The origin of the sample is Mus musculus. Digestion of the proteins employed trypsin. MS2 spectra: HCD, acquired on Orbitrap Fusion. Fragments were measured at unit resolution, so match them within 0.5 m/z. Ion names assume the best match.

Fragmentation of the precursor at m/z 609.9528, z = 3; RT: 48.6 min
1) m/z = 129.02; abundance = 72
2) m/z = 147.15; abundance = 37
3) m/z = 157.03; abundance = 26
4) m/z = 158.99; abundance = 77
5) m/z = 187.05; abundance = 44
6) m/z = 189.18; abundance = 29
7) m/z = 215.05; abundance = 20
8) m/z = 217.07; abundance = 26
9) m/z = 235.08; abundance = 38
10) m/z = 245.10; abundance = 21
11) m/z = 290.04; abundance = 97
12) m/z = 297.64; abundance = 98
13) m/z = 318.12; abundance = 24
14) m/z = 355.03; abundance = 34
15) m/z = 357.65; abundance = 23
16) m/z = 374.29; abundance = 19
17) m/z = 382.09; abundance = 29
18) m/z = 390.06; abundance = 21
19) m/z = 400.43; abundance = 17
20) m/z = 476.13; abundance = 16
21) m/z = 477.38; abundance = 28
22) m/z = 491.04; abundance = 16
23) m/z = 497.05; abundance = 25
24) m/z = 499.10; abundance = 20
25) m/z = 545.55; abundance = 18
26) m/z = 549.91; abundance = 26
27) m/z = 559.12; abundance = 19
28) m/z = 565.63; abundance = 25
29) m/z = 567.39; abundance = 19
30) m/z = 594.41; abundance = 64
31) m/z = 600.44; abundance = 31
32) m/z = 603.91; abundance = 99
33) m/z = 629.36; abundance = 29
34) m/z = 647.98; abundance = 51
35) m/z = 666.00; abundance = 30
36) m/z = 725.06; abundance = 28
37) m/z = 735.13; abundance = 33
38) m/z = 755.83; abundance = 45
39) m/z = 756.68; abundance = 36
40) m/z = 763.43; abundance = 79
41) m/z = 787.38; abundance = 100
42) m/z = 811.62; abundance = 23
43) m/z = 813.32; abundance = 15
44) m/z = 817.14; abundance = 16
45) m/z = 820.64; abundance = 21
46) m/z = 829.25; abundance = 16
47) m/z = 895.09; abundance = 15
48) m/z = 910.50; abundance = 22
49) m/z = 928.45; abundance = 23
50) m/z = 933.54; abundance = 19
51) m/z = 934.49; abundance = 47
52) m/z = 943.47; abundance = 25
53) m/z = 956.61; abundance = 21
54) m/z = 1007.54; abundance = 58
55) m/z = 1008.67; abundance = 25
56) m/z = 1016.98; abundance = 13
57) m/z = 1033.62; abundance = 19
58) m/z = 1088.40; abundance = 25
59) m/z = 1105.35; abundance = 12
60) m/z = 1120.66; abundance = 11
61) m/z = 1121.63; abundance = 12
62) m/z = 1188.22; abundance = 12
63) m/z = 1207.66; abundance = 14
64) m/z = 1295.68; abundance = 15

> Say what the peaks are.
a2 (290.04) | y6 (763.43) | immonium W (158.99) | y1-H2O (129.02) | y8 (1007.54) | y11^2 (647.98) | y13^2 (755.83) | y1 (147.15) | y8 isotope (1008.67) | b2 (318.12) | y3 (374.29) | y10 (1207.66) | y9 (1120.66)

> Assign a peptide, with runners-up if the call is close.
- MWSESSLDEPYEKVK (prob. 99%)

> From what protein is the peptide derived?
FERM domain-containing protein 4A (Frmd4a, Q8BIE6), residues 596 to 610.